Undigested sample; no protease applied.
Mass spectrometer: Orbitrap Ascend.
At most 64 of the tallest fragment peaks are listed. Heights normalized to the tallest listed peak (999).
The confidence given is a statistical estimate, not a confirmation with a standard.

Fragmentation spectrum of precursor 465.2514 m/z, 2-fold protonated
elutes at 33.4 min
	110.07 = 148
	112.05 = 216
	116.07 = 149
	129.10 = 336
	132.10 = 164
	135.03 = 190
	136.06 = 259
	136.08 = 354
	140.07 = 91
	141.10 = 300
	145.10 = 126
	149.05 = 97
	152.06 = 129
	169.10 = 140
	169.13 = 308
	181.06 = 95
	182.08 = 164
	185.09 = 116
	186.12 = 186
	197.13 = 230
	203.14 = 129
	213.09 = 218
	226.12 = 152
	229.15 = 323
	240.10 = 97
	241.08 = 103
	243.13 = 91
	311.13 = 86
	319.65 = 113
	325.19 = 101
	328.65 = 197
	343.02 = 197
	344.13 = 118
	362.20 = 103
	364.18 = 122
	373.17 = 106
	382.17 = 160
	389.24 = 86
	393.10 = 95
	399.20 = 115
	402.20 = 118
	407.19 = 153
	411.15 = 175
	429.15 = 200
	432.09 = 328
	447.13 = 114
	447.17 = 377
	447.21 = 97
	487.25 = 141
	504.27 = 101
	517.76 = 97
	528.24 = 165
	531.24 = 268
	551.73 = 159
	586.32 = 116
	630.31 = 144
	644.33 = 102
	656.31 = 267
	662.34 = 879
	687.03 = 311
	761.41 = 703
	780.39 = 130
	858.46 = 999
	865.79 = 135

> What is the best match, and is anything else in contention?
APVGTDKEL
Confidence: 99%

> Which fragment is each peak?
[(132.10, "y1"), (389.24, "y3"), (504.27, "y4"), (662.34, "y6"), (761.41, "y7"), (858.46, "y8"), (169.10, "b2"), (325.19, "b4"), (243.13, "y2-H2O"), (644.33, "y6-H2O"), (780.39, "b8-H2O"), (141.10, "a2"), (373.17, "int DKE"), (402.20, "int GTDK")]

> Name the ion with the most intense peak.
m/z 858.46 is assigned as y8, that is, the last 8 residues (PVGTDKEL), charge 1+.

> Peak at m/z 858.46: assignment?
m/z 858.46 is y8: the last 8 residues (PVGTDKEL), charge 1+.

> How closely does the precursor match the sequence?
The calculated m/z equals 465.2506; accordingly, the error equals +1.8 ppm.